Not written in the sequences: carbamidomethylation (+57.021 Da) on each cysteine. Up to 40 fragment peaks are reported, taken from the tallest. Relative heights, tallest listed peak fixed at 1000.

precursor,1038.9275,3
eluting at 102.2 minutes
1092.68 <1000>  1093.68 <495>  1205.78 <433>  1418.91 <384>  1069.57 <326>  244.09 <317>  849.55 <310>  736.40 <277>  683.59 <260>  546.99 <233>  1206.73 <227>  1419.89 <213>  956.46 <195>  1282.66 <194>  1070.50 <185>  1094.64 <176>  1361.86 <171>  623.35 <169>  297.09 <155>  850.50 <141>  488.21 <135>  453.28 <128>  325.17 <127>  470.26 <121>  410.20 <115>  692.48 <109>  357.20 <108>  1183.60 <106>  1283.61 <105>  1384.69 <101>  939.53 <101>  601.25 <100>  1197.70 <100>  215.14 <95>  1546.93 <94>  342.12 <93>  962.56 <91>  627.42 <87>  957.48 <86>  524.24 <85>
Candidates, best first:
1) NDEELNKLLGGVTIAQGGVLPNIQAVLLPK picked at isotope +1 (confidence 90%)
Modified residues: none | Monoisotopic mass: 3112.7496 Da | Cleavages seen: 16 of 29 | Observed mass: 3113.761 Da (M+1 peak) | Order taken from the database: N1-D2, N6-L8, I14-A15, G18-V19, P21-V26, P29-K30
Peaks accounted for: [(244.09, "y2"), (342.12, "b3-NH3"), (357.20, "y3"), (453.28, "y4-NH3"), (470.26, "y4"), (488.21, "b4"), (546.99, "y10++"), (601.25, "b5"), (623.35, "y6-NH3"), (692.48, "b13++"), (939.53, "b8-NH3"), (956.46, "b8"), (957.48, "b8 M+1"), (962.56, "y28+++"), (1069.57, "b9"), (1070.50, "b9 M+1"), (1092.68, "y10"), (1093.68, "y10 M+1"), (1183.60, "b11"), (1205.78, "y11"), (1206.73, "y11 M+1"), (1282.66, "b12"), (1283.61, "b12 M+1"), (1361.86, "y13"), (1418.91, "y14"), (1419.89, "y14 M+1"), (1546.93, "y15")]

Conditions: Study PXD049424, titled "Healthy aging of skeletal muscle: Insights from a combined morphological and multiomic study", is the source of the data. Species: Homo sapiens. Recorded for this sample: material: skeletal muscle biopsy; clinical group: healthy (no neuromuscular disorder); extract: whole tissue protein lysate, tryptic digest. Digestion enzyme: trypsin. Which instrument and fragmentation? Orbitrap Fusion Lumos and HCD. Fragment masses are of low resolution, good to about 0.5 m/z.